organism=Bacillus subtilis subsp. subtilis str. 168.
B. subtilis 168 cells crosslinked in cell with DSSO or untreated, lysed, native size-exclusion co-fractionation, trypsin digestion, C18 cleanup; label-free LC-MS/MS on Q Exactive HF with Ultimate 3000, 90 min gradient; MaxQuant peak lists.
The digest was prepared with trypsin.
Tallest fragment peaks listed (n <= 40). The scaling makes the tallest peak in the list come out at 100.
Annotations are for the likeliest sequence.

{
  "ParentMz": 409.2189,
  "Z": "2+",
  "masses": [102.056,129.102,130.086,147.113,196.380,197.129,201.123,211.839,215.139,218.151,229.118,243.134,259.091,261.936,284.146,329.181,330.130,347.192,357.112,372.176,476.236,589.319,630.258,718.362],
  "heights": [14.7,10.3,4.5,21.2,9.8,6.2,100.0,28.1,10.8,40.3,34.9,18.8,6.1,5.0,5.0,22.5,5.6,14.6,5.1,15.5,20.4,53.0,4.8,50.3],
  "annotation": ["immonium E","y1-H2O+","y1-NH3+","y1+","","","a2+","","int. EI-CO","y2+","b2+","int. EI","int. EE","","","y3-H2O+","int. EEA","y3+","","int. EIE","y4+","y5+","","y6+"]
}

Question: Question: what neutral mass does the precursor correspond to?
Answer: The expression (m/z − 1.00728) × 2 evaluates to 816.423 Da.

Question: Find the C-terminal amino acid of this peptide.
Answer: The residue is lysine (K).

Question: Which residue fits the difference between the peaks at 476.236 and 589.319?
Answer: Measured gap 113.083 versus residue mass 113.084: a match to leucine or isoleucine (L/I).

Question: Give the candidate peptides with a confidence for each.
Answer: VEIEEAK (confident)

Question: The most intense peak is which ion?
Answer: The signal at m/z 201.123 corresponds to a2+, namely the first 2 residues (VE), charge 1+, minus CO.